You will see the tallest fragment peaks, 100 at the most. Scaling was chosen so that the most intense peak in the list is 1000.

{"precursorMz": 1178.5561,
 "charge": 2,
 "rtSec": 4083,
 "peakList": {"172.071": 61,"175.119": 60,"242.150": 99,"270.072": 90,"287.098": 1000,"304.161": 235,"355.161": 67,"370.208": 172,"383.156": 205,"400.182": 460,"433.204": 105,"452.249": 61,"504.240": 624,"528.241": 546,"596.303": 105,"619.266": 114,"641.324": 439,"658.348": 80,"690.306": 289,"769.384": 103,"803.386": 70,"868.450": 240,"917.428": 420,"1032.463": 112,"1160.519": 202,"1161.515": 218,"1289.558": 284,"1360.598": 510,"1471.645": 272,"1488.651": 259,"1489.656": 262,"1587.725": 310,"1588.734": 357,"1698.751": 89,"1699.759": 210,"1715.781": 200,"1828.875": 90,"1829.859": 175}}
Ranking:
1) [Carbamidomethyl]-NDLQLQVQAEQDNLADAEER: strong
PTMs: carbamidomethylation on the N-terminus
Formula: C95H154N30O40
Theoretical neutral mass: 2355.0939 Da
Matched intensity: 89%
Bonds covered: 19 of 19
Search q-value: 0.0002
Protein: Myosin-7 (Myh7, Q91Z83)
Position in protein: 885-904
Observed mass: 2355.098 Da
Order not shown by the fragments: none
Assigned peaks:
mz,ion
172.071,b(1)
175.119,y(1)
242.150,internal LQ
270.072,b(2)-NH3
287.098,b(2)
304.161,y(2)
370.208,internal QLQ
383.156,b(3)-NH3
400.182,b(3)
433.204,y(3)
504.240,y(4)
528.241,b(4)
619.266,y(5)
641.324,b(5)
690.306,y(6)
769.384,b(6)
803.386,y(7)
868.450,b(7)
917.428,y(8)
1032.463,y(9)
1160.519,y(10)
1161.515,y(10) 13C
1289.558,y(11)
1360.598,y(12)
1488.651,y(13)
1489.656,y(13) 13C
1587.725,y(14)
1588.734,y(14) 13C
1698.751,y(15)-NH3
1715.781,y(15)
1828.875,y(16)

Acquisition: Sampled organism(s): Mus musculus. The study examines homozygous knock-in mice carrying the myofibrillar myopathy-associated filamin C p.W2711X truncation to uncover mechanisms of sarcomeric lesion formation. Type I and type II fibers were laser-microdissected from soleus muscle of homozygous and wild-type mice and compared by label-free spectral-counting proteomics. Sample details: material: soleus muscle fiber sarcoplasm, laser-microdissected; extract: tryptic digest. Digestion protease: trypsin. Run on Q Exactive.